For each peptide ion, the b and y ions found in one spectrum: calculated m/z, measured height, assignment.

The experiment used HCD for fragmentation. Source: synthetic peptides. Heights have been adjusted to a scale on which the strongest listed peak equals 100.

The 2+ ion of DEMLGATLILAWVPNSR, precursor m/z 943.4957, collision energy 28
473.247 / 100 = y4
942.516 / 67 = y8
829.432 / 61 = y7
758.394 / 61 = y6
572.315 / 51 = y5
1055.600 / 44 = y9
376.117 / 32 = b3
944.476 / 31 = b9
245.077 / 28 = b2
1397.790 / 27 = y13
1269.731 / 27 = y11
1168.684 / 26 = y10
175.119 / 11 = y1
831.392 / 11 = b8
718.308 / 10 = b7
489.201 / 9 = b4
1128.597 / 9 = b11

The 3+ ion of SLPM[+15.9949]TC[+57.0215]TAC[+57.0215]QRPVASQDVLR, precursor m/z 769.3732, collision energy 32
931.454 / 100 = y16(2+)
880.930 / 38 = y15(2+)
800.915 / 29 = y14(2+)
750.391 / 21 = y13(2+)
387.271 / 21 = y3
1053.498 / 20 = y18(2+)
1004.972 / 17 = y17(2+)
714.872 / 12 = y12(2+)
984.547 / 11 = y9
175.119 / 10 = y1
201.123 / 10 = b2
634.857 / 5 = y11(2+)
570.828 / 4 = y10(2+)
788.426 / 3 = y7
717.389 / 3 = y6
492.777 / 2 = y9(2+)
298.176 / 1 = b3
630.357 / 1 = y5
502.298 / 1 = y4

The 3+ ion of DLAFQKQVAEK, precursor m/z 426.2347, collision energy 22
524.793 / 100 = y9(2+)
489.274 / 20 = y8(2+)
229.118 / 14 = b2
347.193 / 4 = y3
702.414 / 3 = y6
415.740 / 3 = y7(2+)
300.155 / 3 = b3
446.261 / 3 = y4
574.320 / 2 = y5
147.113 / 2 = y1
581.335 / 2 = y10(2+)
830.473 / 2 = y7
831.436 / 1 = b7
351.711 / 1 = y6(2+)
276.155 / 1 = y2
287.663 / 1 = y5(2+)
465.756 / 1 = b8(2+)
223.634 / 1 = y4(2+)
174.100 / 1 = y3(2+)

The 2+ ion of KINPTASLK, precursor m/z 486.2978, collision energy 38
616.366 / 100 = y6
147.113 / 84 = y1
730.409 / 65 = y7
347.229 / 58 = y3
418.266 / 42 = y4
260.197 / 28 = y2
242.186 / 22 = b2
843.493 / 22 = y8
519.314 / 20 = y5
712.399 / 20 = b7
356.229 / 19 = b3
625.367 / 9 = b6
308.687 / 9 = y6(2+)
554.330 / 4 = b5
825.483 / 4 = b8
277.668 / 2 = b5(2+)
356.703 / 1 = b7(2+)
313.187 / 1 = b6(2+)
365.708 / 1 = y7(2+)
227.145 / 1 = b4(2+)

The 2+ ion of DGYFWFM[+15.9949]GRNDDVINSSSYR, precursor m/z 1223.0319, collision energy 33
925.474 / 100 = y8
1040.501 / 59 = y9
1165.518 / 48 = y19(2+)
336.119 / 26 = b3
175.119 / 25 = y1
713.321 / 19 = y6
741.850 / 16 = y13(2+)
1155.528 / 14 = y10
1269.571 / 13 = y11
483.187 / 13 = b4
599.278 / 11 = y5
826.405 / 11 = y7
1520.590 / 11 = b12
1405.563 / 10 = b11
669.267 / 9 = b5
512.246 / 8 = y4
425.214 / 7 = y3
338.182 / 4 = y2
816.335 / 3 = b6

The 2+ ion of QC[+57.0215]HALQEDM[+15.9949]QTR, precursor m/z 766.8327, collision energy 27
622.788 / 100 = y10(2+)
1036.473 / 50 = y8
1107.510 / 46 = y9
923.389 / 44 = y7
795.330 / 26 = y6
1244.569 / 24 = y10
551.261 / 24 = y4
666.288 / 20 = y5
426.155 / 17 = b3
702.803 / 17 = y11(2+)
610.277 / 15 = b5
289.096 / 13 = b2
497.193 / 8 = b4
175.119 / 7 = y1

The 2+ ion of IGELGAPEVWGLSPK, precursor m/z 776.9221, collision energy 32
1012.546 / 100 = y9
300.155 / 84 = b3
1140.605 / 46 = y11
171.113 / 32 = b2
501.303 / 21 = y5
687.382 / 20 = y6
331.198 / 19 = y3
506.777 / 17 = y9(2+)
244.166 / 14 = y2
1083.583 / 14 = y10
1253.689 / 10 = y12
786.451 / 9 = y7
541.298 / 7 = b6
413.239 / 6 = b4
1439.753 / 4 = y14
915.493 / 4 = y8
444.282 / 3 = y4
542.295 / 3 = y10(2+)
147.113 / 2 = y1
470.261 / 2 = b5
1382.731 / 1 = y13
866.462 / 1 = b9
627.348 / 1 = y12(2+)
767.393 / 1 = b8
1109.563 / 1 = b11
1309.679 / 1 = b13

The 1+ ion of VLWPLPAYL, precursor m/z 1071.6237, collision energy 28
463.255 / 100 = y4
673.392 / 41 = y6
940.529 / 28 = b8
496.292 / 27 = b4
295.165 / 24 = y2
859.471 / 23 = y7
399.239 / 8 = b3
213.160 / 7 = b2
777.466 / 7 = b7